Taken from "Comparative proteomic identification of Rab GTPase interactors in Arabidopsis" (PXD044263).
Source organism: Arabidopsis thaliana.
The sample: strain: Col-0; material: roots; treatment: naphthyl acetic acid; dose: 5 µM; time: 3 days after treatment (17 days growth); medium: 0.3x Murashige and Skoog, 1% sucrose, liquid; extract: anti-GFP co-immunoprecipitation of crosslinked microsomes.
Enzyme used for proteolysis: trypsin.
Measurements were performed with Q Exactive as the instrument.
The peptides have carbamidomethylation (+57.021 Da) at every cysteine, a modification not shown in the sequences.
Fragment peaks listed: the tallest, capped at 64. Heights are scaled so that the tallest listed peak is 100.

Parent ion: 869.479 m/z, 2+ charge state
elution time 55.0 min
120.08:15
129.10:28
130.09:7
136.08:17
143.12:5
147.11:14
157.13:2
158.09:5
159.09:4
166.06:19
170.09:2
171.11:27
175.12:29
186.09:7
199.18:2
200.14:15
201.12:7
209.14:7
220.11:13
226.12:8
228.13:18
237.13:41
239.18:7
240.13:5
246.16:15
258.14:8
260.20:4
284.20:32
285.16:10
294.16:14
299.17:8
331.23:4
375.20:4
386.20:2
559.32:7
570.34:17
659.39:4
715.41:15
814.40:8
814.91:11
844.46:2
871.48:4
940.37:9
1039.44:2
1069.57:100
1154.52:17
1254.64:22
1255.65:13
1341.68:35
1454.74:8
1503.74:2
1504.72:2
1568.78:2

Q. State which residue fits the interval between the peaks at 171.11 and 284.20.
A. The step is 113.09; leucine or isoleucine (L/I) has residue mass 113.08 and matches it.

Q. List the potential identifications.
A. VALLSGQPQEGVAIEAR (0.99)

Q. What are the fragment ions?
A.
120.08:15 ?
129.10:28 ?
130.09:7 ?
136.08:17 ?
143.12:5 a2
147.11:14 ?
157.13:2 ?
158.09:5 y1-NH3
159.09:4 ?
166.06:19 ?
170.09:2 ?
171.11:27 b2
175.12:29 y1
186.09:7 GQ internal
199.18:2 ?
200.14:15 ?
201.12:7 LS internal
209.14:7 ?
220.11:13 ?
226.12:8 QP internal
228.13:18 GVA internal
237.13:41 ?
239.18:7 ?
240.13:5 LSG-H2O internal
246.16:15 y2
258.14:8 LSG internal
260.20:4 ?
284.20:32 b3
285.16:10 ?
294.16:14 ?
299.17:8 ?
331.23:4 ?
375.20:4 y3
386.20:2 LSGQ internal
559.32:7 y5
570.34:17 ?
659.39:4 ?
715.41:15 y7
814.40:8 ?
814.91:11 ?
844.46:2 y8
871.48:4 ?
940.37:9 ?
1039.44:2 ?
1069.57:100 y10
1154.52:17 ?
1254.64:22 y12
1255.65:13 ?
1341.68:35 y13
1454.74:8 ?
1503.74:2 ?
1504.72:2 ?
1568.78:2 ?

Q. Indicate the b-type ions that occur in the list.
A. b2 and b3.

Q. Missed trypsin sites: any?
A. Missed sites: 0.